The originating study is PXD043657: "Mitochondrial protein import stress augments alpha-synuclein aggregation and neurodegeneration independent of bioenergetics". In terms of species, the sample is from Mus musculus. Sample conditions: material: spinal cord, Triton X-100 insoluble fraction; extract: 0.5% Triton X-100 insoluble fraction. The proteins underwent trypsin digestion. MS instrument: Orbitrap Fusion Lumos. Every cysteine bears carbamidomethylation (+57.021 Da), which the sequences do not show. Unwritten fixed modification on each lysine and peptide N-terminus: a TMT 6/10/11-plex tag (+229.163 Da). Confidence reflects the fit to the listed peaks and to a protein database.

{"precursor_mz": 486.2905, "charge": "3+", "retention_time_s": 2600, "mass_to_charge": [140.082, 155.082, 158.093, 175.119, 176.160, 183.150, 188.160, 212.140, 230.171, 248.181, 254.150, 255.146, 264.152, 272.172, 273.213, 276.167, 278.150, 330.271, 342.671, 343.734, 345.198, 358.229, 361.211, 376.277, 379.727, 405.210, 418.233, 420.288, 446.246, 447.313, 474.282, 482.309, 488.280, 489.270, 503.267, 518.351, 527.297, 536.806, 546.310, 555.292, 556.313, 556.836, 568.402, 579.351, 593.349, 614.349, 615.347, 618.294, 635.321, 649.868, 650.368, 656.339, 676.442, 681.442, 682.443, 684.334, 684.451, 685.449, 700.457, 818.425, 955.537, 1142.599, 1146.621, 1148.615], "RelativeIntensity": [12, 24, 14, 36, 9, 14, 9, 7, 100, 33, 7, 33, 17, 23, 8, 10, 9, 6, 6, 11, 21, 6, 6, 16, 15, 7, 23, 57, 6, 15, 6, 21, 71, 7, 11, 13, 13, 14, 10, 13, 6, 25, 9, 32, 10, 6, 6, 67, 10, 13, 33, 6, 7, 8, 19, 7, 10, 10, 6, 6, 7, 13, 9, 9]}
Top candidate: DTGDKPIPR
Match probability: 99%
Chemical formula: C58[13C]8H111N15[15N]2O19 | Intensity explained: 48% | Bonds covered: 8 of 8 | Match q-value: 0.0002 | Organism: Mus musculus | Stretches of unproven order: none
Ion assignments:
* 158.093 = y1-NH3
* 175.119 = y1
* 230.171 = cleaved tag
* 255.146 = y2-NH3
* 272.172 = y2
* 345.198 = b1
* 420.288 = y5++
* 446.246 = b2
* 482.309 = y4
* 488.280 = b5++
* 503.267 = b3
* 536.806 = b6++
* 556.836 = y8++
* 568.402 = int KPI
* 593.349 = b7++
* 618.294 = b4